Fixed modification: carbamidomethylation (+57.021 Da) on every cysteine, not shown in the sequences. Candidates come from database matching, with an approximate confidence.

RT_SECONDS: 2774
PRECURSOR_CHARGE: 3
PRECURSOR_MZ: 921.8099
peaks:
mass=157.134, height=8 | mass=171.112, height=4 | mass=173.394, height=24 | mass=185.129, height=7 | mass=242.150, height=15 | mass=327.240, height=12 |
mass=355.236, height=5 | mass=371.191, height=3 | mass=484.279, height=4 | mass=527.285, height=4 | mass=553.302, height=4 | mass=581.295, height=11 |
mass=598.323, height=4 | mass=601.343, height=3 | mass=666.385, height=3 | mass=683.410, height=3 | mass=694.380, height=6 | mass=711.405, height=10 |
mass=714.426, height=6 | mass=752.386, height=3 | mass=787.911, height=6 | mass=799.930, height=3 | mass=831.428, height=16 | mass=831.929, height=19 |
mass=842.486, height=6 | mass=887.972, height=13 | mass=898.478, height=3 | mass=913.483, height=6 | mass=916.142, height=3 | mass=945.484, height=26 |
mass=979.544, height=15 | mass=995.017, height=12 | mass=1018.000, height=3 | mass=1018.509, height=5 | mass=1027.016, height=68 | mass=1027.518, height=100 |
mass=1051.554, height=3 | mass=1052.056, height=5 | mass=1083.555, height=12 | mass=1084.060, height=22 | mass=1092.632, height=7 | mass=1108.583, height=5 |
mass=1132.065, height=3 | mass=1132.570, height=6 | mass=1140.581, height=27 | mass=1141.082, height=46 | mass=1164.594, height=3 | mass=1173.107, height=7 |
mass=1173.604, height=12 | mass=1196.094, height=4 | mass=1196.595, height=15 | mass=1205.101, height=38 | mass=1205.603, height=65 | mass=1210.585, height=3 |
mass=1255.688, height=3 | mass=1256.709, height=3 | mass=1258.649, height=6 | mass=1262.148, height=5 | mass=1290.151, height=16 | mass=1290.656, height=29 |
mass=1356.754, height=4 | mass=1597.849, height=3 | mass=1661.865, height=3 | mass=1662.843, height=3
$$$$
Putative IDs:
- ALGIENLYDISAM[Oxidation]TYLHQLNQALR (confident)
PTMs: oxidation on M13; Theoretical neutral mass: 2762.4062 Da; Mass error: +0.6 ppm; Share of listed intensity explained: 92%; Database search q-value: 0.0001; From protein: Protein translocase subunit SecA (secA, A0A0D8FVV7); Residues: 273-296
What each peak is: 157.134 (a2), 171.112 (internal LG), 185.129 (b2), 242.150 (b3), 327.240 (a4), 355.236 (b4), 484.279 (b5), 581.295 (b6-17), 598.323 (b6), 601.343 (y5), 683.410 (a7), 694.380 (b7-17), 711.405 (b7), 714.426 (y6), 752.386 (y12^2+), 787.911 (y13^2+), 831.428 (y14^2+), 831.929 (y14^2+ M+1), 842.486 (y7), 887.972 (y15^2+), 913.483 (y16-64^2+), 916.142 (prec-17^3+), 945.484 (y16^2+), 979.544 (y8), 995.017 (y17-64^2+), 1018.000 (y17-18^2+), 1018.509 (y17-17^2+), 1027.016 (y17^2+), 1027.518 (y17^2+ M+1), 1051.554 (y18-64^2+), 1052.056 (y18-64^2+ M+1), 1083.555 (y18^2+), 1084.060 (y18^2+ M+1), 1092.632 (y9), 1108.583 (y19-64^2+), 1132.065 (y19-17^2+), 1132.570 (y19-17^2+ M+1), 1140.581 (y19^2+), 1141.082 (y19^2+ M+1), 1173.107 (y20-64^2+), 1173.604 (y20-64^2+ M+1), 1196.094 (y20-18^2+), 1196.595 (y20-17^2+), 1205.101 (y20^2+), 1205.603 (y20^2+ M+1), 1255.688 (y10), 1290.151 (y22^2+), 1290.656 (y22^2+ M+1), 1356.754 (y11), 1597.849 (y14-64), 1661.865 (y14)

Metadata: The sample derives from Ferrimicrobium acidiphilum DSM 19497. The sample: run type: fraction series; strain: DSM 19497; material: cells; fraction: basic reverse phase fraction 06. Proteins were proteolysed with trypsin. Run on Orbitrap Fusion, fragmented with HCD.